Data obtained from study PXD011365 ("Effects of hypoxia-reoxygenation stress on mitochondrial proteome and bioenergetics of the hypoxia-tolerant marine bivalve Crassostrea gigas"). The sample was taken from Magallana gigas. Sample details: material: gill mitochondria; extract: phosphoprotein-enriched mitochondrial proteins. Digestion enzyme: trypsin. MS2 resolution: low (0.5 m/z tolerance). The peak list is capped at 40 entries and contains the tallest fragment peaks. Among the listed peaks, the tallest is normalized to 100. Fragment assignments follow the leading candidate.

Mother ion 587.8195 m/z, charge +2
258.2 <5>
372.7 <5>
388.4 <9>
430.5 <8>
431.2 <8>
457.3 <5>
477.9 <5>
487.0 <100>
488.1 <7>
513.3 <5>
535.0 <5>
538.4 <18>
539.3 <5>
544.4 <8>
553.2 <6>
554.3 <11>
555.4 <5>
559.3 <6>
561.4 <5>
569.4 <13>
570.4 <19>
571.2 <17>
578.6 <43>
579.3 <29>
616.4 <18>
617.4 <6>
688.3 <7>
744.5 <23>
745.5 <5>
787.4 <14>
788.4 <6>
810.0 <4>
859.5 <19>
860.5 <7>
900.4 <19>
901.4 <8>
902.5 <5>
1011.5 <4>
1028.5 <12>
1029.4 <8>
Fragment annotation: y3 388.4 | y5 616.4 | y6 744.5 | y6++ 372.7 | y7 859.5 | y7++ 430.5 | y8++ 487.0 | y9++ 544.4 | b4 431.2 | b5 559.3 | b6 688.3 | b7 787.4 | b8 900.4 | b9 1028.5 | y2-NH3 258.2 | b9-NH3 1011.5 | prec-H2O++ 578.6 | y5 iso1 617.4 | y6 iso1 745.5 | b7 iso1 788.4 | y7 iso1 860.5 | b8 iso1 901.4 | b9 iso1 1029.4
Putative IDs:
1) SDLDKEVLQK - high
Chemical formula: C50H87N13O19; Calculated mass: 1173.6241 Da; Error: +0.3 ppm; Intensity explained: 68%; Bond coverage: 9 of 9; Measured neutral mass: 1173.624 Da